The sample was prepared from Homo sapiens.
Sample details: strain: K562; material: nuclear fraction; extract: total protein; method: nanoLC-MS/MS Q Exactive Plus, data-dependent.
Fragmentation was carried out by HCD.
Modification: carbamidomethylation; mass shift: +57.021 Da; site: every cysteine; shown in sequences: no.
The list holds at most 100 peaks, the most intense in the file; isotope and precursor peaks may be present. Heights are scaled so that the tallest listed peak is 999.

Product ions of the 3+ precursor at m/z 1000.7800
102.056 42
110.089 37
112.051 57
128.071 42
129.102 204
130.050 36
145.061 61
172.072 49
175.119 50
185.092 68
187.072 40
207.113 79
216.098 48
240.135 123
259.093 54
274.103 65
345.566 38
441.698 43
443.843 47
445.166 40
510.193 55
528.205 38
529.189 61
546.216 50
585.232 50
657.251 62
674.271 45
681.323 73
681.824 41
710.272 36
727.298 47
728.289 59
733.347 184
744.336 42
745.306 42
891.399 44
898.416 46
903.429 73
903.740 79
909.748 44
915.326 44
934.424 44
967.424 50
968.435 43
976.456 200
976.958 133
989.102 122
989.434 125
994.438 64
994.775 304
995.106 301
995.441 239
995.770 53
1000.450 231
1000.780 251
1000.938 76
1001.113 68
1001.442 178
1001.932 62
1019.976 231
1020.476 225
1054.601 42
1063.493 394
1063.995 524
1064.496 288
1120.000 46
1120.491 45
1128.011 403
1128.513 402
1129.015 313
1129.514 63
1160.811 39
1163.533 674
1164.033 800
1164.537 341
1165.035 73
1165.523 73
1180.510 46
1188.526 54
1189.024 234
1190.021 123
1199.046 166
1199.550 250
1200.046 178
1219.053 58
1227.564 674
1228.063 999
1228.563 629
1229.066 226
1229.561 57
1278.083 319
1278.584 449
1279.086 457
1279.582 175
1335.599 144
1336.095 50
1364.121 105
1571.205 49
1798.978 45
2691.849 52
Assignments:
175.119,y1
733.347,y7
681.323,y12++
976.456,y17++
1019.976,y18++
1063.493,y19++
1128.011,y20++
1163.533,y21++
1199.046,y22++
1227.564,y23++
1278.083,y24++
145.061,b2
274.103,b3
445.166,b5
546.216,b6
674.271,b8
745.306,b9
1219.053,y23-NH3++
528.205,b6-H2O
529.189,b6-NH3
585.232,b7-H2O
657.251,b8-NH3
727.298,b9-H2O
728.289,b9-NH3
994.438,precursor-H2O+++
994.775,precursor-NH3+++
1000.450,precursor+++
172.072,int(GN)
185.092,int(PS)
187.072,int(GE)
216.098,int(NT)
102.056,imm. E
681.824,y12++ isotope
976.958,y17++ isotope
995.106,precursor-NH3+++ isotope
995.441,precursor-NH3+++ 2nd isotope
995.770,precursor-NH3+++ 3rd isotope
1000.780,precursor+++ isotope
1001.113,precursor+++ 2nd isotope
1001.442,precursor+++ 3rd isotope
1020.476,y18++ isotope
1063.995,y19++ isotope
1064.496,y19++ 2nd isotope
1128.513,y20++ isotope
1129.015,y20++ 2nd isotope
1129.514,y20++ 3rd isotope
1164.033,y21++ isotope
1164.537,y21++ 2nd isotope
1165.035,y21++ 3rd isotope
1199.550,y22++ isotope
1200.046,y22++ 2nd isotope
1228.063,y23++ isotope
1228.563,y23++ 2nd isotope
1229.066,y23++ 3rd isotope
1278.584,y24++ isotope
1279.086,y24++ 2nd isotope
1279.582,y24++ 3rd isotope
Candidates, best first:
1. SGEGNTGAAESSFSQEVSREQQPSSASER via the M+1 peak - 0.90
Molecular formula: C118H187N39O53
Calculated mass: 2998.3136 Da
Matched intensity: 81%
Backbone bonds with an ion: 13 of 28
Protein match: Nucleoprotein TPR (TPR, P12270)
Position in protein: 2037-2065
Measured neutral mass: 2999.318 Da (M+1 peak)
Order not shown by the fragments: S1-G2, G4-N5, F13-V17, S18-Q22, P23-E28